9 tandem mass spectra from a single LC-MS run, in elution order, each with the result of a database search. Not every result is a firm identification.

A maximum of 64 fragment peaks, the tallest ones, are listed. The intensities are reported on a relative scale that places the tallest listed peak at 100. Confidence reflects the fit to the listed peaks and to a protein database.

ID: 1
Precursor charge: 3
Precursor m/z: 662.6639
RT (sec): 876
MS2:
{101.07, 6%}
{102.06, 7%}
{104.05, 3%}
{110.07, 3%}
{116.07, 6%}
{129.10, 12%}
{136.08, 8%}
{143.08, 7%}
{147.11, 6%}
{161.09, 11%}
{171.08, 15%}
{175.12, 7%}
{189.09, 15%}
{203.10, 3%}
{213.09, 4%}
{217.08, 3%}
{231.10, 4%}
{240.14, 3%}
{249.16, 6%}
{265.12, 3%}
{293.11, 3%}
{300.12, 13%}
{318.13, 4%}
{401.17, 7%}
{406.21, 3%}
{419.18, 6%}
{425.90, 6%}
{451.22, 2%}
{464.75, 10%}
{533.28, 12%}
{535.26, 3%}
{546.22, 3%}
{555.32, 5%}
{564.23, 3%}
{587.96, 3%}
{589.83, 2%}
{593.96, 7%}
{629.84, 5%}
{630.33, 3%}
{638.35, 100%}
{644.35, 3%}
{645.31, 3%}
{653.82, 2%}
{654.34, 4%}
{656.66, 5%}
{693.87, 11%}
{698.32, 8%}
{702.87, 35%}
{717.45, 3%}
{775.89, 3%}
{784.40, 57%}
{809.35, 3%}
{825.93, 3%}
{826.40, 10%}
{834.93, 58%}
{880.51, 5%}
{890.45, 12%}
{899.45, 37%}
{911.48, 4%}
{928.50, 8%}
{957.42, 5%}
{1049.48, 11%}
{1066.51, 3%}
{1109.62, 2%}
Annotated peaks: 102.06 [E immonium] | 110.07 [H immonium] | 136.08 [Y immonium] | 161.09 [a(2)] | 171.08 [b(2)-H2O] | 175.12 [y(1)] | 189.09 [b(2)] | 203.10 [TE-CO internal] | 213.09 [TE-H2O internal] | 231.10 [TE internal] | 265.12 [TY internal] | 293.11 [YE internal] | 300.12 [b(3)-H2O] | 318.13 [b(3)] | 401.17 [b(4)-H2O] | 419.18 [b(4)] | 464.75 [y(8)²⁺] | 533.28 [y(9)²⁺] | 564.23 [b(5)-H2O] | 589.83 [y(10)²⁺] | 629.84 [y(11)-NH3²⁺] | 638.35 [y(11)²⁺] | 656.66 [p-H2O³⁺] | 693.87 [y(12)-H2O²⁺] | 702.87 [y(12)²⁺] | 775.89 [y(13)-NH3²⁺] | 784.40 [y(13)²⁺] | 825.93 [y(14)-H2O²⁺] | 834.93 [y(14)²⁺] | 890.45 [y(15)-H2O²⁺] | 899.45 [y(15)²⁺] | 911.48 [y(8)-NH3] | 928.50 [y(8)]
Putative IDs:
* STETYEPIHPETVGNRR (near certain)
Molecular formula: C84H132N26O30
Protein match: Putative (R)-citramalate synthase CimA (cimA, Q6LYH3)
Observed mass: 1984.970 Da
Looks chimeric with: SETQYSKELIK/2 at m/z 663.36, with 147.11 [y(1)] | 217.08 [b(2)] | 717.45 [y(6)] | 880.51 [y(7)] | 1066.51 [b(9)] | 1109.62 [y(9)]

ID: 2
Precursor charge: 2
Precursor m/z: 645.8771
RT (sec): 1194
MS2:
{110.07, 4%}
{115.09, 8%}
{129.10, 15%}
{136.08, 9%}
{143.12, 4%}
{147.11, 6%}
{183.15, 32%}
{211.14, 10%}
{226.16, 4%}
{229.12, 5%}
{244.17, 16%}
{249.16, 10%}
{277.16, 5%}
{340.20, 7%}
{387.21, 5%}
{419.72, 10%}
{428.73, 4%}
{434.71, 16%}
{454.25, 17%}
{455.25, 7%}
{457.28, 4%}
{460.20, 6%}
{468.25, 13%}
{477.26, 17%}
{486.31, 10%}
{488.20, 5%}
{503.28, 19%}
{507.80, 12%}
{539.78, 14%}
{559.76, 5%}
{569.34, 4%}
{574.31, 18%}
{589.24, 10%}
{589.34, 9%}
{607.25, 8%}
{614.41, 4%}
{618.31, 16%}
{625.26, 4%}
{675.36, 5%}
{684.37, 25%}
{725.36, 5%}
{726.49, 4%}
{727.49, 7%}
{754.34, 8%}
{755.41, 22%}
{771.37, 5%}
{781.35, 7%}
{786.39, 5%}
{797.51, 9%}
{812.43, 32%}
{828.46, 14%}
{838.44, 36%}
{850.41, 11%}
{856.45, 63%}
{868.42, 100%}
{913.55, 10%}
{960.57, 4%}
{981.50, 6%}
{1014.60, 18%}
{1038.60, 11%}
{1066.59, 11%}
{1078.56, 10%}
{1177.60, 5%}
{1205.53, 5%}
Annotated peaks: 136.08 [Y immonium] | 249.16 [a(2)] | 277.16 [b(2)] | 457.28 [y(8)²⁺] | 486.31 [y(4)] | 507.80 [y(9)²⁺] | 589.34 [y(10)²⁺] | 727.49 [y(6)] | 913.55 [y(8)] | 1014.60 [y(9)]
Putative IDs:
* IYTGELKPTLR (very likely)
Molecular formula: C59H99N15O17
Protein match: N(4)-bis(aminopropyl)spermidine synthase C-terminal domain-containing protein (MMP1657, Q6LWQ1)
Observed mass: 1289.740 Da

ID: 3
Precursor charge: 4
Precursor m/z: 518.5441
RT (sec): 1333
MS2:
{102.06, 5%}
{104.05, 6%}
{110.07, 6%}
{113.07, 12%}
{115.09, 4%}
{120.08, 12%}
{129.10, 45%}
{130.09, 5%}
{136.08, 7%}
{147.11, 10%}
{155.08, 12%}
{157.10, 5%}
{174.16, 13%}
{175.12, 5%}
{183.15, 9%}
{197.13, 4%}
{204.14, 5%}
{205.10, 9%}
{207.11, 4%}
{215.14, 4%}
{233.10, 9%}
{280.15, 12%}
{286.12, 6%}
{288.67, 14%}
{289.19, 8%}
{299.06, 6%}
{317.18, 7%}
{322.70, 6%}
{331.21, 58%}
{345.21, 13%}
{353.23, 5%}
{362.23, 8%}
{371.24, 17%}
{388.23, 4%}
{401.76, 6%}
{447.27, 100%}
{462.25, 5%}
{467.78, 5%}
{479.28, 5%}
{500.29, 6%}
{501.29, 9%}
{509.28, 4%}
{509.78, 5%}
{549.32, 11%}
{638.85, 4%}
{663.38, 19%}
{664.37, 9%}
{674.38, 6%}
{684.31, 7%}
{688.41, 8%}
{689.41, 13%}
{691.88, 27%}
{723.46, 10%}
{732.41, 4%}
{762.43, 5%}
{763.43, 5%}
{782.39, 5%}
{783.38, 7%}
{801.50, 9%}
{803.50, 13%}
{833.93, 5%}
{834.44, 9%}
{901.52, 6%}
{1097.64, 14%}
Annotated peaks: 104.05 [M immonium] | 110.07 [H immonium] | 129.10 [y(1)-H2O] | 130.09 [y(1)-NH3] | 147.11 [y(1)] | 204.14 [y(2)] | 280.15 [b(5)-NH3²⁺] | 286.12 [PGM internal] | 288.67 [b(5)²⁺] | 345.21 [b(6)²⁺] | 462.25 [b(4)-NH3] | 479.28 [b(4)] | 549.32 [y(10)²⁺] | 674.38 [y(6)] | 689.41 [b(6)] | 691.88 [y(13)²⁺] | 901.52 [y(8)] | 1097.64 [y(10)]
Putative IDs:
* HKVNPIPGMPVNIDNKIGK (very likely)
Molecular formula: C92H155N27O25S
Protein match: peptidylprolyl isomerase (slyD, Q6LZQ2)
Observed mass: 2070.147 Da

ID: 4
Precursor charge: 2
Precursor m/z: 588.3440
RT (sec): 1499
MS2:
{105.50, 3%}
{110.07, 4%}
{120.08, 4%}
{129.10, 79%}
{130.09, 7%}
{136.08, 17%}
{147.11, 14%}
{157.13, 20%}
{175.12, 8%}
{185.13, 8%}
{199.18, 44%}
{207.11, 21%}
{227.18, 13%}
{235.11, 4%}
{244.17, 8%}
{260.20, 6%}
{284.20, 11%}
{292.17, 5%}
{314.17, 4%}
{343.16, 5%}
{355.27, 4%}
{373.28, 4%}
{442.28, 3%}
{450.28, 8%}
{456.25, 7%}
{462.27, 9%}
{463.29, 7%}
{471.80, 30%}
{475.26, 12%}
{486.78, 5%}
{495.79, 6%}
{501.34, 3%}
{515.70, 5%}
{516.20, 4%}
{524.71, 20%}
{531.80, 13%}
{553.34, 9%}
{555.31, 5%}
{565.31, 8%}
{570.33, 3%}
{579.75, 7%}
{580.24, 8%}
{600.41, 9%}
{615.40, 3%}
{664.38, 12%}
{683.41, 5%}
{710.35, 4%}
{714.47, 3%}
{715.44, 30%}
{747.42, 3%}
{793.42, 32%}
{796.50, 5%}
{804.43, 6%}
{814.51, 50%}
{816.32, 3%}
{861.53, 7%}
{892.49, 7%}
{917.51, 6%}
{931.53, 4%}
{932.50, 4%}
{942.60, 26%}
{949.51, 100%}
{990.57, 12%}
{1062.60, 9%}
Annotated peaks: 120.08 [F immonium] | 175.12 [y(1)] | 199.18 [a(2)] | 227.18 [b(2)] | 284.20 [b(3)] | 450.28 [y(3)] | 475.26 [y(8)²⁺] | 531.80 [y(9)²⁺] | 565.31 [y(4)] | 664.38 [y(5)] | 793.42 [y(6)] | 892.49 [y(7)] | 949.51 [y(8)] | 1062.60 [y(9)]
Putative IDs:
* IIGVEVDFKR (near certain)
Molecular formula: C54H90N14O15
Protein match: UTP--glucose-1-phosphate uridylyltransferase (MMP1091, Q6LYA0)
Observed mass: 1174.673 Da

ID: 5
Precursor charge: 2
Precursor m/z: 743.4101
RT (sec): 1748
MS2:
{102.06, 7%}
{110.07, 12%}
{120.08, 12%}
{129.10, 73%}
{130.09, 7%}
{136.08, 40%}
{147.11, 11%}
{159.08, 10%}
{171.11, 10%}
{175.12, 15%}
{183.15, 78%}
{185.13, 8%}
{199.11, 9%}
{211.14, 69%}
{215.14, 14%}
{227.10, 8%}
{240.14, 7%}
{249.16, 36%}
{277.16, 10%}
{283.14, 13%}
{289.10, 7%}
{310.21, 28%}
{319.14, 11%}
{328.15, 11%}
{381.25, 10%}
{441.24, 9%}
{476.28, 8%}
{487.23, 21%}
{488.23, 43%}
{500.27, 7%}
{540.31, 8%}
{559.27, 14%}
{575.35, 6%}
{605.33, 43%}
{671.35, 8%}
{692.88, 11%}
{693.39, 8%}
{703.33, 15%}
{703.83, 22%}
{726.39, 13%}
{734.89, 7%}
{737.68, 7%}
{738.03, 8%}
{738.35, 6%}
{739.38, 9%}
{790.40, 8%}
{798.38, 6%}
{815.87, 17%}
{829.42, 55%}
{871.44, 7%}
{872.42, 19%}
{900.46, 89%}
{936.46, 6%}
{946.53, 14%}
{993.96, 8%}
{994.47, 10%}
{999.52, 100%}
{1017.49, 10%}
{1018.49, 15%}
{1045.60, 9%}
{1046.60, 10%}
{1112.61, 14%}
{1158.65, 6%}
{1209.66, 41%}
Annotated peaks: 102.06 [E immonium] | 129.10 [y(1)-H2O] | 130.09 [y(1)-NH3] | 147.11 [y(1)] | 171.11 [a(2)] | 199.11 [b(2)] | 328.15 [b(3)] | 441.24 [b(4)] | 476.28 [y(4)] | 540.31 [b(5)] | 575.35 [y(5)] | 692.88 [y(12)²⁺] | 734.89 [p-NH3²⁺] | 798.38 [b(7)] | 946.53 [y(8)] | 1045.60 [y(9)] | 1046.60 [y(9) M+1]
Putative IDs:
* TPELVEEIVKNSK (very likely)
Molecular formula: C65H112N16O23
Protein match: N5-carboxyaminoimidazole ribonucleotide mutase (purE, Q6M0I8)
Observed mass: 1484.806 Da

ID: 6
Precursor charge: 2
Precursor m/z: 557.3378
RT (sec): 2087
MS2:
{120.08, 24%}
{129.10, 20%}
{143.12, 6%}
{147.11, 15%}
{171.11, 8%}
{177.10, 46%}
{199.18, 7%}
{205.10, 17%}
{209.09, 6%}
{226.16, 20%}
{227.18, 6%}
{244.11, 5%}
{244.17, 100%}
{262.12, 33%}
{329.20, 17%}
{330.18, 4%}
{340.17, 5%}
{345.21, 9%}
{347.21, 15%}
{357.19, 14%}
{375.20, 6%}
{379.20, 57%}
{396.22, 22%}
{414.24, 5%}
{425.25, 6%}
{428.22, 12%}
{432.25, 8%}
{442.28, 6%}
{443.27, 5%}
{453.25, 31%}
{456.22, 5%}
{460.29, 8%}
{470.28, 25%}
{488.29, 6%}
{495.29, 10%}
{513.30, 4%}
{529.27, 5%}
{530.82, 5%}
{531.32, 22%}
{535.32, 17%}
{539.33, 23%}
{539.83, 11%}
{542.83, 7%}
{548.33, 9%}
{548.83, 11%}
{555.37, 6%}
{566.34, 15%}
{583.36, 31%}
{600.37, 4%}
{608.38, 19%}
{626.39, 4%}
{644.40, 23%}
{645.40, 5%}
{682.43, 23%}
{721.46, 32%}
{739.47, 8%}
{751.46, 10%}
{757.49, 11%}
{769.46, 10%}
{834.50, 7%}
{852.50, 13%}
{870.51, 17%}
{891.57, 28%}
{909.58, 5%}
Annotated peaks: 129.10 [y(1)-H2O] | 147.11 [y(1)] | 226.16 [y(2)-H2O] | 244.17 [y(2)] | 329.20 [a(3)] | 340.17 [b(3)-NH3] | 357.19 [b(3)] | 442.28 [a(4)] | 453.25 [b(4)-NH3] | 470.28 [b(4)] | 548.33 [p-H2O²⁺] | 548.83 [p-NH3²⁺] | 626.39 [y(6)-H2O] | 644.40 [y(6)] | 739.47 [y(7)-H2O] | 757.49 [y(7)] | 852.50 [b(8)-H2O] | 870.51 [b(8)]
Putative IDs:
* KNNISTIVPK (very likely)
Molecular formula: C49H88N14O15
Protein match: Uncharacterized protein (MMP0847, Q6LYY2)
Observed mass: 1112.661 Da

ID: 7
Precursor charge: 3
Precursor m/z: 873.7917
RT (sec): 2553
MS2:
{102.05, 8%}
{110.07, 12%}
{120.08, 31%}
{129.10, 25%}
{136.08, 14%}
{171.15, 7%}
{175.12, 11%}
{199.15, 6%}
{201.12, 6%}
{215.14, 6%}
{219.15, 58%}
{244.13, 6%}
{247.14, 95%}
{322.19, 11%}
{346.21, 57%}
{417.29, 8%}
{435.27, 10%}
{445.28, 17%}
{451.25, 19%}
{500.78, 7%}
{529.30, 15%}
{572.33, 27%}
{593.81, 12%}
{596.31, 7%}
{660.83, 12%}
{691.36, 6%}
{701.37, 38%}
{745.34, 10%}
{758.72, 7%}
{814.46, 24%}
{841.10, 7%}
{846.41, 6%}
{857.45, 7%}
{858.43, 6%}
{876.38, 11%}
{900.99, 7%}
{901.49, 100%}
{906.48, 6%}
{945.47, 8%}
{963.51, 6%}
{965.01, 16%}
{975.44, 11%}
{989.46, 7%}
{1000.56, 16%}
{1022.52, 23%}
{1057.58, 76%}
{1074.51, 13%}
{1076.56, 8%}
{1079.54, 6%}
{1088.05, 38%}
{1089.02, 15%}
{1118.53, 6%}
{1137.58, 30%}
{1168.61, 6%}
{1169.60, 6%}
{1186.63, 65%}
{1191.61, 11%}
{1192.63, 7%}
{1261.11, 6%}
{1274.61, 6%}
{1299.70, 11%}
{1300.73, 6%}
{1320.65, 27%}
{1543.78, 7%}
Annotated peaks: 102.05 [E immonium] | 110.07 [H immonium] | 120.08 [F immonium] | 171.15 [VV-CO internal] | 175.12 [y(1)] | 199.15 [VV internal] | 201.12 [SI internal] | 219.15 [a(2)] | 244.13 [DK internal] | 247.14 [b(2)] | 322.19 [y(2)] | 346.21 [b(3)] | 417.29 [a(4)] | 435.27 [y(3)] | 445.28 [b(4)] | 451.25 [y(7)²⁺] | 500.78 [y(8)²⁺] | 529.30 [y(9)²⁺] | 572.33 [y(4)] | 593.81 [y(10)²⁺] | 596.31 [b(11)²⁺] | 660.83 [b(12)²⁺] | 691.36 [b(6)] | 701.37 [y(5)] | 758.72 [y(20)³⁺] | 814.46 [y(6)] | 857.45 [y(15)²⁺] | 901.49 [y(7)] | 906.48 [b(8)] | 965.01 [y(17)²⁺] | 1000.56 [y(8)] | 1022.52 [y(18)²⁺] | 1057.58 [y(9)] | 1079.54 [y(19)-NH3²⁺] | 1088.05 [y(19)²⁺] | 1137.58 [y(20)²⁺] | 1168.61 [y(10)-H2O] | 1169.60 [y(10)-NH3] | 1186.63 [y(10)] | 1191.61 [b(11)] | 1299.70 [y(11)] | 1320.65 [b(12)] | 1543.78 [y(13)]
Putative IDs:
* VFVVMDKSGIDEIEGVSIEHLFR (near certain)
Molecular formula: C118H187N29O36S
Protein match: Transcriptional regulator GfcR (gfcR, Q6M139)
Observed mass: 2618.353 Da

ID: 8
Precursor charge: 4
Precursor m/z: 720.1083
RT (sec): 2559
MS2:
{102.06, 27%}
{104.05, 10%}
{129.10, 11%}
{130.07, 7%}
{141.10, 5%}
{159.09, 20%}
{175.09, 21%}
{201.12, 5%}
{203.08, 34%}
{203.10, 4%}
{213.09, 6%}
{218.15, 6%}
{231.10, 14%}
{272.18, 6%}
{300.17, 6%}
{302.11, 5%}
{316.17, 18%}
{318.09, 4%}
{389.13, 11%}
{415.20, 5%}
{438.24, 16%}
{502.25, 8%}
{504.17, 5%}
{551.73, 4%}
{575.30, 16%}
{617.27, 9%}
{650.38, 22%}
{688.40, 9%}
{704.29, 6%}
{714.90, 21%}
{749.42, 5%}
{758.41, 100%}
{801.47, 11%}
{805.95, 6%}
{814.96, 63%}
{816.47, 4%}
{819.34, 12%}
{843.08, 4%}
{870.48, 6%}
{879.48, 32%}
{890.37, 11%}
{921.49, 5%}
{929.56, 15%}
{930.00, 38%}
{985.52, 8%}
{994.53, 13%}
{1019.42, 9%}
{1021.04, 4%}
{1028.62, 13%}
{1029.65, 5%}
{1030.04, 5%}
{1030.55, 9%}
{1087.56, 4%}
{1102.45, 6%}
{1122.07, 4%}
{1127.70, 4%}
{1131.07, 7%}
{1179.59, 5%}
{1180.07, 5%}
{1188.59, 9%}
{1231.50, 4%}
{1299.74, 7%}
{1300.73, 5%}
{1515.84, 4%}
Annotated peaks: 102.06 [E immonium] | 104.05 [M immonium] | 129.10 [y(1)-H2O] | 159.09 [W immonium] | 175.09 [a(2)] | 201.12 [y(2)-NH3] | 203.08 [b(2)] | 203.10 [ET-CO internal] | 213.09 [ET-H2O internal] | 218.15 [y(2)] | 231.10 [ET internal] | 272.18 [LW-CO internal] | 300.17 [LW internal] | 302.11 [WD internal] | 316.17 [b(3)] | 318.09 [DSD internal] | 389.13 [DSDA internal] | 415.20 [LWD internal] | 438.24 [y(4)] | 502.25 [b(4)] | 504.17 [WDSD internal] | 575.30 [y(5)] | 617.27 [b(5)] | 650.38 [y(12)²⁺] | 714.90 [y(13)²⁺] | 749.42 [y(14)-H2O²⁺] | 758.41 [y(14)²⁺] | 805.95 [y(15)-H2O²⁺] | 814.96 [y(15)²⁺] | 819.34 [b(7)] | 870.48 [y(16)-H2O²⁺] | 879.48 [y(16)²⁺] | 890.37 [b(8)] | 921.49 [y(17)-NH3²⁺] | 929.56 [y(8)] | 930.00 [y(17)²⁺] | 985.52 [y(18)-H2O²⁺] | 994.53 [y(18)²⁺] | 1019.42 [b(9)] | 1021.04 [y(19)-H2O²⁺] | 1028.62 [y(9)] | 1030.04 [y(19)²⁺] | 1030.55 [y(19)²⁺ M+1] | 1087.56 [y(20)²⁺] | 1102.45 [b(10)-H2O] | 1122.07 [y(21)-H2O²⁺] | 1127.70 [y(10)] | 1131.07 [y(21)²⁺] | 1179.59 [y(22)-H2O²⁺] | 1180.07 [y(22)-NH3²⁺] | 1188.59 [y(22)²⁺] | 1231.50 [b(11)-H2O] | 1299.74 [y(12)]
Putative IDs:
* MALWDSDAETEISEGDVVKLIHGYAK (toss-up)
* MALWDSDAETEISEGDVVKIIHGYAK (toss-up)
The I/L forms fit the peaks equally well.
Observed mass: 2876.404 Da

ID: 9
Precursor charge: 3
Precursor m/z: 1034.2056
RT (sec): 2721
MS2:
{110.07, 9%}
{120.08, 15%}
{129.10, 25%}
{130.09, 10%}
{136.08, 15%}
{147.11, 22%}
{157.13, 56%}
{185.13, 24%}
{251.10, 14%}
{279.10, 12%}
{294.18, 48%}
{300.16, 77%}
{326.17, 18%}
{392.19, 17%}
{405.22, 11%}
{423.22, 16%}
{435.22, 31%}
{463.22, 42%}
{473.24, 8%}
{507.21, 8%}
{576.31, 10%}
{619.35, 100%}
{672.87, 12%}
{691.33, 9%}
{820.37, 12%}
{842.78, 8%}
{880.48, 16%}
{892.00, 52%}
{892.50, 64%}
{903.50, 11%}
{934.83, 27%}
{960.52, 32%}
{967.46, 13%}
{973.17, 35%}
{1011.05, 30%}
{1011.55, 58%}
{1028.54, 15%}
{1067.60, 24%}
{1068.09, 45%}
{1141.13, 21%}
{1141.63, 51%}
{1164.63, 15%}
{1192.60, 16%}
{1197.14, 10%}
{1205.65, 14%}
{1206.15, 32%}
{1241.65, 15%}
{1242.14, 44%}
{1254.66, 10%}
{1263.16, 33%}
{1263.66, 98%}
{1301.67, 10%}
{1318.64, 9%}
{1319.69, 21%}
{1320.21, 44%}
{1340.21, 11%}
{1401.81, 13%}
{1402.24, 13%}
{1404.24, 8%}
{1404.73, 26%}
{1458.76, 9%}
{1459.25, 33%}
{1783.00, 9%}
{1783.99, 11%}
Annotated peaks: 110.07 [H immonium] | 120.08 [F immonium] | 129.10 [y(1)-H2O] | 130.09 [y(1)-NH3] | 136.08 [Y immonium] | 147.11 [y(1)] | 157.13 [a(2)] | 185.13 [b(2)] | 251.10 [DY-CO internal] | 279.10 [DY internal] | 294.18 [y(2)] | 300.16 [b(3)] | 326.17 [PVE internal] | 405.22 [y(3)-H2O] | 423.22 [y(3)] | 435.22 [a(4)] | 463.22 [b(4)] | 473.24 [PVEF internal] | 507.21 [DYLD internal] | 576.31 [b(5)] | 619.35 [y(5)] | 672.87 [y(12)²⁺] | 691.33 [b(6)] | 820.37 [b(7)] | 892.00 [y(16)²⁺] | 892.50 [y(16)²⁺ M+1] | 903.50 [y(8)] | 960.52 [y(17)²⁺] | 967.46 [b(8)] | 1011.05 [y(18)²⁺] | 1011.55 [y(18)²⁺ M+1] | 1028.54 [p-NH3³⁺] | 1067.60 [y(19)²⁺] | 1141.13 [y(20)²⁺] | 1141.63 [y(20)²⁺ M+1] | 1197.14 [y(21)-NH3²⁺] | 1205.65 [y(21)²⁺] | 1206.15 [y(21)²⁺ M+1] | 1241.65 [b(22)²⁺] | 1242.14 [b(22)²⁺ M+1] | 1254.66 [y(22)-NH3²⁺] | 1263.16 [y(22)²⁺] | 1263.66 [y(22)²⁺ M+1] | 1318.64 [b(11)] | 1319.69 [y(23)²⁺] | 1404.24 [b(25)²⁺] | 1458.76 [y(25)²⁺] | 1783.00 [y(16)] | 1783.99 [y(16) M+1]
Putative IDs:
* AIDYLDEFLTHPLVEGRLDNAVPVEFK (near certain)
Molecular formula: C143H218N34O43
Protein match: Digeranylgeranylglycerophospholipid reductase (MMP0388, Q6M083)
Observed mass: 3099.595 Da

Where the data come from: Species in the dataset: Nitratidesulfovibrio vulgaris str. Hildenborough and Methanococcus maripaludis S2. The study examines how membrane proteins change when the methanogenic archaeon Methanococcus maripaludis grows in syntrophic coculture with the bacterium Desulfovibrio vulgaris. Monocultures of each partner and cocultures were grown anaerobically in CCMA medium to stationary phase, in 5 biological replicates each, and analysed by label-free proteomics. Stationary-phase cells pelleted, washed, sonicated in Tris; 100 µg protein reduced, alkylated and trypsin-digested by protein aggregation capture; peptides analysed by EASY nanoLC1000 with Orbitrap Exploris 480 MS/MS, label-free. Protease: trypsin. MS instrument: Orbitrap Exploris 480 | fragmentation: HCD.